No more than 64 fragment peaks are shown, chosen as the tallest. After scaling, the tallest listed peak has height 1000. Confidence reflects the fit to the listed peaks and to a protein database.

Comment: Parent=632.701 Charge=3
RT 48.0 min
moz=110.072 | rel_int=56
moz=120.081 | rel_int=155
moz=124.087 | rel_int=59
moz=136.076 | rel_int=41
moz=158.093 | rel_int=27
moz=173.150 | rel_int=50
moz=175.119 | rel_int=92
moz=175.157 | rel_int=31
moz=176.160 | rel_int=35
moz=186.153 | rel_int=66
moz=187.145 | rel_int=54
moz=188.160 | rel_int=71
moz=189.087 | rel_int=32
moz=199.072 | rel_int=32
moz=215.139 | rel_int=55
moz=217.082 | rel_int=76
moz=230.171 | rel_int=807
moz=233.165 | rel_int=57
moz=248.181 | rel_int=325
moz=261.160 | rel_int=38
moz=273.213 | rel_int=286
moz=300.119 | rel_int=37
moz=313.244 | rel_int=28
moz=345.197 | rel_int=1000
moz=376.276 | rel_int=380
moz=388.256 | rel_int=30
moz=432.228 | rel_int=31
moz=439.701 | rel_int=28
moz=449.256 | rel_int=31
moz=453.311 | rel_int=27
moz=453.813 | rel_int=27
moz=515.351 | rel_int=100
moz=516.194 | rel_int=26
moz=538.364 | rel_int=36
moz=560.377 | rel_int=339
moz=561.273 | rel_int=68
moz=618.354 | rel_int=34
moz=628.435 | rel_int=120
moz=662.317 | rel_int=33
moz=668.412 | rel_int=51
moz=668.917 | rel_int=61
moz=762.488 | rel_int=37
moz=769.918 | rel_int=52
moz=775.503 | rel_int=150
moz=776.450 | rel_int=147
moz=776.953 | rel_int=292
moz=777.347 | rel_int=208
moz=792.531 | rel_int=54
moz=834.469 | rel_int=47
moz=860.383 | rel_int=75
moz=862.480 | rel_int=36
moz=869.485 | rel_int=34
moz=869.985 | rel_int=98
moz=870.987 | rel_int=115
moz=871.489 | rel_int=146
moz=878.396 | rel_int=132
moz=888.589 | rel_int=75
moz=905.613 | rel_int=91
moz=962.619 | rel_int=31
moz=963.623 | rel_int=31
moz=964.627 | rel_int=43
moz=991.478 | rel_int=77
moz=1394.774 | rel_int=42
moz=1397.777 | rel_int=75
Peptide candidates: {"(tmt)-N(deam)SETDTIIFIRK(tmt)": "99%"}
Modified residues: a TMT 6/10/11-plex tag on the N-terminus, deamidation on N1 and a TMT 6/10/11-plex tag on K12
Molecular formula: C79[13C]8H144N18[15N]2O26
Monoisotopic mass: 1895.0770 Da
Explained intensity: 65%
Bonds covered: 9 of 11
Protein match: Myosin-binding protein C, slow-type (Mybpc1, A0A571BEN1)
Organism: Mus musculus
Precursor neutral mass: 1895.081 Da
Order not shown by the fragments: F9-R11
Fragment annotation:
| m/z | ion |
|---|---|
| 120.081 | immonium F |
| 187.145 | internal TI-CO |
| 189.087 | internal SE-CO |
| 199.072 | internal SE-H2O |
| 215.139 | internal TI |
| 217.082 | internal SE |
| 230.171 | cleaved tag |
| 233.165 | internal IF-CO |
| 261.160 | internal IF |
| 345.197 | b1+ |
| 376.276 | y1+ |
| 388.256 | y4-NH3++ |
| 432.228 | b2+ |
| 453.311 | y5++ |
| 453.813 | y5++ M+1 |
| 515.351 | y2-NH3+ |
| 560.377 | y7++ |
| 561.273 | b3+ |
| 628.435 | y3-NH3+ |
| 662.317 | b4+ |
| 668.412 | y9++ |
| 668.917 | y9++ M+1 |
| 775.503 | y4-NH3+ |
| 776.450 | y11++ |
| 777.347 | b5+ |
| 792.531 | y4+ |
| 860.383 | b6-H2O+ |
| 878.396 | b6+ |
| 888.589 | y5-NH3+ |
| 905.613 | y5+ |
| 991.478 | b7+ |

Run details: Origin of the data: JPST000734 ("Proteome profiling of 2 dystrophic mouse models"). Species of origin: Mus musculus. Conditions of this sample: strain: C57BL/6 background; material: tibialis anterior muscle; health: mixed: healthy and Duchenne muscular dystrophy models; time: 16 weeks of age; multiplexed genotypes: wild type, mdx, mdx52 (3 mice each); fraction: IEF fraction 45. Protein cleavage by trypsin. Instrument = Q Exactive; fragmentation = HCD.